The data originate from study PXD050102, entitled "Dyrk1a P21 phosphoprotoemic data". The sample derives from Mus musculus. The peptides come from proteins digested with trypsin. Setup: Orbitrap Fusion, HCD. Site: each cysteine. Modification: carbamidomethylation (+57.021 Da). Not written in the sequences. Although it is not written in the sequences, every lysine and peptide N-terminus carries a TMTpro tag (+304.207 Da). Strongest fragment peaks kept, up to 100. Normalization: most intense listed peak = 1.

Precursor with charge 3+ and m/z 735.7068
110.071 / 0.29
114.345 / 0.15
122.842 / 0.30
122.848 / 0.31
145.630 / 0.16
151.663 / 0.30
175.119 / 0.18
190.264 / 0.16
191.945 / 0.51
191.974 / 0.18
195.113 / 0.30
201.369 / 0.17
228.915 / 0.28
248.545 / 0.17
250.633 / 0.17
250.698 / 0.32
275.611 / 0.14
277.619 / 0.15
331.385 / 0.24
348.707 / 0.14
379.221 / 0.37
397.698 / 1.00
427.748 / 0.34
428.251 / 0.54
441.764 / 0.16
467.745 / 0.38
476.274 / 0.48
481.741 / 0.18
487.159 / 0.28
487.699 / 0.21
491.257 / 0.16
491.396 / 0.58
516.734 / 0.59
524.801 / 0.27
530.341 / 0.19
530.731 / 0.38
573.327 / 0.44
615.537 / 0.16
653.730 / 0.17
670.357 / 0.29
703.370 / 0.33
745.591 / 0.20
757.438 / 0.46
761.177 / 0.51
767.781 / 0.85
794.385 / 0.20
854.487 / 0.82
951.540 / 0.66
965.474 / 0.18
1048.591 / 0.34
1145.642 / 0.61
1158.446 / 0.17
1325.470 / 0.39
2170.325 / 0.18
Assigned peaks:
y1: 175.12
y7: 757.44
y7++: 379.22
y8: 854.49
y8++: 427.75
y9: 951.54
y9++: 476.27
y10: 1048.59
y10++: 524.80
y11: 1145.64
y11++: 573.33
b6++: 530.73
b2-H3PO4: 530.34
b4-H3PO4: 794.39
b4-H3PO4++: 397.70
b6-H3PO4++: 481.74
Candidate: RS(ph)PS(ph)PAPPPPPPPPPPR
Assignment confidence: 99%
Calculated mass: 2204.0869 Da
Precursor error: +5.3 ppm
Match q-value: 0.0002
Species: Mus musculus
Precursor neutral mass: 2204.099 Da